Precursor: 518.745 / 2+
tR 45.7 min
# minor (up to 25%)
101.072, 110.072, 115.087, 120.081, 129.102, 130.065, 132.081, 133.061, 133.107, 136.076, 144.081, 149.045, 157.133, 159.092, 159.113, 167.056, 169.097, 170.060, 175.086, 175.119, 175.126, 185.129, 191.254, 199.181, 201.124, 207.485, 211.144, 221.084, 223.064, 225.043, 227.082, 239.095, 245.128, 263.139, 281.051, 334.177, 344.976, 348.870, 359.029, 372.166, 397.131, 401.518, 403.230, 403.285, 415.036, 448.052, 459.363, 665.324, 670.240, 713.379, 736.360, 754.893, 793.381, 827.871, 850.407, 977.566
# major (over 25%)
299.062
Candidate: WGGAFDLDR, high, 99%
Modified residues: none
Elemental formula: C47H65N13O14
Intensity explained: 19%
Bonds covered: 6 of 8
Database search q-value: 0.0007
Protein match: PGL/p-HBAD biosynthesis glycosyltransferase Rv2957 (Rv2957, P9WMX7)
Protein positions: 132-140
Order not fixed by the main ion series: F5-D6, L7-D8
Peak identities:
- 120.081: imm(F)
- 159.092: imm(W)
- 175.119: y1
- 372.166: b4
- 403.230: y3
- 665.324: y5
- 736.360: y6
- 793.381: y7
- 850.407: y8

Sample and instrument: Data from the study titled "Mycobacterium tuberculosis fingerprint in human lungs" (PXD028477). Species in the dataset: Homo sapiens and Mycobacterium tuberculosis H37Rv. EBC lyophilised; 35 µg protein in 5% SDS, TCEP/chloroacetamide, S-Trap trypsin digestion; nanoLC C18 50 cm, 60 min gradient, Q Exactive HF-X DDA top12 HCD; Mascot search against human and M. tuberculosis H37Rv. Experimental condition: material: exhaled breath condensate; extract: total protein, trypsin digest. The proteins had been digested by trypsin. The mass spectrometer was Q Exactive HF-X.